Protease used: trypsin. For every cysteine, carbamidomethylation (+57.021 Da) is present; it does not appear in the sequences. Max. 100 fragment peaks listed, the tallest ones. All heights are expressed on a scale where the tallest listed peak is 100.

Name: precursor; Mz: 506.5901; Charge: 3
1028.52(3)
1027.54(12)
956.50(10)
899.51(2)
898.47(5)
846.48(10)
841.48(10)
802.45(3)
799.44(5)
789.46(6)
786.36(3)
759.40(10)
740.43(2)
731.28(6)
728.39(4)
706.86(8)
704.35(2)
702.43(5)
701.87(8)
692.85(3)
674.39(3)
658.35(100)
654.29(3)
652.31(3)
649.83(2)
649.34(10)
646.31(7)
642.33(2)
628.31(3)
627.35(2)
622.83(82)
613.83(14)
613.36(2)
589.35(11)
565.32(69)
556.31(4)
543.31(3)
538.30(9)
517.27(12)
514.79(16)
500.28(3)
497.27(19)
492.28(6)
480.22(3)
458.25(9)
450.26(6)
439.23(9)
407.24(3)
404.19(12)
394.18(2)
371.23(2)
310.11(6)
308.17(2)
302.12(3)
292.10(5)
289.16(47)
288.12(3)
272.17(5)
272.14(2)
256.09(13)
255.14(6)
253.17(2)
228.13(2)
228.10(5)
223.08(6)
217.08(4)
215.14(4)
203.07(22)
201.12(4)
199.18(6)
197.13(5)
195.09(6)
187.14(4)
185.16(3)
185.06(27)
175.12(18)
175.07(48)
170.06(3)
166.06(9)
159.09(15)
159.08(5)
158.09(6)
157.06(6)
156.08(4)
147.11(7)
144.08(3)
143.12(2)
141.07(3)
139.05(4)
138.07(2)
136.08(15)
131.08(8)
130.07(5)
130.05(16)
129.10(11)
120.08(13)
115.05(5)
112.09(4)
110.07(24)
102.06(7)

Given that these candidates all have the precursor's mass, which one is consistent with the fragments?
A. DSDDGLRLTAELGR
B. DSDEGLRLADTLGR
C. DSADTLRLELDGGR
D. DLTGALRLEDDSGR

DSADTLRLELDGGR, candidate C.

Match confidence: 0.99
Identified fragments:
* 102.06 = imm(E)
* 112.09 = imm(R-NH3)
* 115.05 = internal GG
* 131.08 = internal SA-CO
* 141.07 = internal SA-H2O
* 158.09 = y1-NH3
* 159.08 = internal SA
* 175.07 = a2
* 175.12 = y1
* 185.06 = b2-H2O
* 187.14 = internal TL-CO
* 197.13 = internal TL-H2O
* 203.07 = b2
* 215.14 = internal TL
* 217.08 = internal DT
* 256.09 = b3-H2O
* 272.14 = y3-NH3
* 288.12 = internal ADT
* 289.16 = y3
* 404.19 = y4
* 458.25 = y8++
* 514.79 = y9++
* 517.27 = y5
* 556.31 = y10-H2O++
* 565.32 = y10++
* 613.83 = y11-H2O++
* 622.83 = y11++
* 646.31 = y6
* 649.34 = y12-H2O++
* 649.83 = y12-NH3++
* 658.35 = y12++
* 692.85 = y13-H2O++
* 701.87 = y13++
* 759.40 = y7
* 898.47 = y8-NH3